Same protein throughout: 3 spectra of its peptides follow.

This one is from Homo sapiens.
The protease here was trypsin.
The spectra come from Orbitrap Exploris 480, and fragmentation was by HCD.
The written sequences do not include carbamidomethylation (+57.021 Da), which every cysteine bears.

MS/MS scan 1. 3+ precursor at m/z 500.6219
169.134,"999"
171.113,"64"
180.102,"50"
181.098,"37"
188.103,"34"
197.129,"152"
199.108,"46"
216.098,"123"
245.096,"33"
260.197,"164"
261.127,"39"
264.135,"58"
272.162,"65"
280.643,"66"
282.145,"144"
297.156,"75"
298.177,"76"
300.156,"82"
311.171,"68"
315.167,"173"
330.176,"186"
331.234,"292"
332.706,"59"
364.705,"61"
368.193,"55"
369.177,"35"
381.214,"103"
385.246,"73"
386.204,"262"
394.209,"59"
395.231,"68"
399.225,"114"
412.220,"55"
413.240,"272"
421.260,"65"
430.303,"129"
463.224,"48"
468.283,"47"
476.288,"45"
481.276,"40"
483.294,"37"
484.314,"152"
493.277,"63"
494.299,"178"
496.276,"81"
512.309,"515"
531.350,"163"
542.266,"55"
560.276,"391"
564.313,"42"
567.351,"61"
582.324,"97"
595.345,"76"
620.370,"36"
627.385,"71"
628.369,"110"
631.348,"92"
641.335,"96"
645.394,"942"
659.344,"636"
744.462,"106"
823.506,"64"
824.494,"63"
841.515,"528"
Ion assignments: 169.13: a2, 171.11: int VA, 181.10: int PT-H2O, 188.10: int NT-CO, 197.13: b2, 199.11: int PT, 216.10: int NT, 245.10: int M[+15.9949]P, 260.20: y2, 261.13: int LM[+15.9949], 272.16: int TVA, 282.15: int PTT-H2O, 297.16: int VNT-H2O, 298.18: b3, 300.16: int PTT, 311.17: int PVN, 315.17: int VNT, 331.23: y3, 381.21: b4-H2O, 385.25: int TVAL, 386.20: int NTVA, 399.23: b4, 412.22: int PVNT, 413.24: int PTTL, 421.26: y8 2+, 430.30: y4, 463.22: int TTLM[+15.9949], 484.31: a5, 494.30: b5-H2O, 512.31: b5, 531.35: y5, 560.28: int PTTLM[+15.9949], 582.32: int PVNTVA, 595.35: b6-CH4SO, 627.39: y6-H2O, 628.37: y6-NH3, 631.35: a6, 641.34: b6-H2O, 645.39: y6, 659.34: b6, 744.46: y7, 823.51: y8-H2O, 824.49: y8-NH3, 841.52: y8
Proposed peptide: VPTTLM[+15.9949]PVNTVALK
Match confidence: 99%
Close rivals: none found

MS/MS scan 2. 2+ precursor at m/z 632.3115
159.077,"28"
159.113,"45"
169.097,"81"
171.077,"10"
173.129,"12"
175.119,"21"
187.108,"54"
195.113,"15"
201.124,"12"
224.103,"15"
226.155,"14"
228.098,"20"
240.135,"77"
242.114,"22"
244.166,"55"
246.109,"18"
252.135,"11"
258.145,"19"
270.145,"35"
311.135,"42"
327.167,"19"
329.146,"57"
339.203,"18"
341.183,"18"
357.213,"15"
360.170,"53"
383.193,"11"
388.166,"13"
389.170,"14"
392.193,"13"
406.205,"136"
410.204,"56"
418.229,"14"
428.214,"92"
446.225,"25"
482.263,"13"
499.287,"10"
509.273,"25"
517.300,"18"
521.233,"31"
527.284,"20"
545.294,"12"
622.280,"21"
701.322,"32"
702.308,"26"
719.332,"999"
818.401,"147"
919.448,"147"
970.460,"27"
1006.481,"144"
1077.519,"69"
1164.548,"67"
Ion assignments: 159.08: int SA, 159.11: a2, 169.10: b2-H2O, 173.13: int TV-CO, 175.12: y1, 187.11: b2, 201.12: int TV, 228.10: int SAS-H2O, 240.14: b3-H2O, 246.11: int SAS, 258.15: b3, 327.17: b4-H2O, 360.17: y7 2+, 406.21: y4, 418.23: a5, 428.21: b5-H2O, 446.23: b5, 517.30: a6, 521.23: y5, 527.28: b6-H2O, 545.29: b6, 622.28: y6, 701.32: y7-H2O, 702.31: y7-NH3, 719.33: y7, 818.40: y8, 919.45: y9, 1006.48: y10, 1077.52: y11, 1164.55: y12
Proposed peptide: VSASTVPTDGSSR
Match confidence: 99%
Close rivals: none found

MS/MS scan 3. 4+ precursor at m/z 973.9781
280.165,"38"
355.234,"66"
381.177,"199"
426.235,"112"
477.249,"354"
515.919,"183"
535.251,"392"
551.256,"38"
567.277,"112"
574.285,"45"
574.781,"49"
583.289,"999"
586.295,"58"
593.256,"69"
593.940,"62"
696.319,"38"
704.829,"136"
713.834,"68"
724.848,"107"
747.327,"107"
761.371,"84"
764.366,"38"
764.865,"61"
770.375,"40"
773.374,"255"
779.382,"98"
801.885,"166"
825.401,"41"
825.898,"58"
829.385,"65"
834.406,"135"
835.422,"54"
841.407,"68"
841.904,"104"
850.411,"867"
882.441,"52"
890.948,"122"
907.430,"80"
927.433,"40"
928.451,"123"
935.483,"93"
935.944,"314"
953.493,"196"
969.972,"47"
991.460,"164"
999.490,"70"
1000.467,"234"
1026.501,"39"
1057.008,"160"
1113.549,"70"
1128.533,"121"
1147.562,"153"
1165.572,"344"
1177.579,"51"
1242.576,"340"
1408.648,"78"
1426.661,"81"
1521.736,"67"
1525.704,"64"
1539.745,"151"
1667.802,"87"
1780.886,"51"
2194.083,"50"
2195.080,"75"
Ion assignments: 355.23: int IQL, 381.18: int PPAD, 426.24: int PSIQ, 477.25: y9 2+, 515.92: y15 3+, 535.25: int PGPPAD, 567.28: y17 3+, 574.29: y11-H2O 2+, 574.78: y11-NH3 2+, 583.29: y11 2+, 586.30: y5, 593.26: int PPADPD, 704.83: b14-H2O 2+, 713.83: b14 2+, 724.85: y14 2+, 761.37: b15-H2O 2+, 764.37: y15-H2O 2+, 764.87: y15-NH3 2+, 770.38: b15 2+, 773.37: y15 2+, 801.89: y16 2+, 825.40: b16-H2O 2+, 825.90: b16-NH3 2+, 829.39: b8, 834.41: b16 2+, 841.41: y17-H2O 2+, 841.90: y17-NH3 2+, 850.41: y17 2+, 882.44: b17-NH3 2+, 890.95: b17 2+, 907.43: y18 2+, 927.43: y19-NH3 2+, 928.45: b9, 935.48: y9-H2O, 935.94: y19 2+, 953.49: y9, 991.46: y20-H2O 2+, 999.49: b10, 1000.47: y20 2+, 1057.01: y21 2+, 1113.55: y22 2+, 1128.53: b11, 1147.56: y11-H2O, 1165.57: y11, 1177.58: y23 2+, 1242.58: b12, 1408.65: b14-H2O, 1426.66: b14, 1521.74: b15-H2O, 1539.75: b15, 1667.80: b16, 1780.89: b17, 2194.08: b21, 2195.08: b21 isotope
Proposed peptide: SEGTFGIHVAENPSIQLLEGNPGPPADPDGGPRPQADR
Match confidence: 99%
Close rivals: none found

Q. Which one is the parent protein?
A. Mitochondrial antiviral-signaling protein (MAVS, Q7Z434).

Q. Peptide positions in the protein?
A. VPTTLMPVNTVALK (298-311), VSASTVPTDGSSR (372-384), SEGTFGIHVAENPSIQLLEGNPGPPADPDGGPRPQADR (462-499).

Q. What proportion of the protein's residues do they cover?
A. The peptides include 65 of the 540 residues of the protein (12%).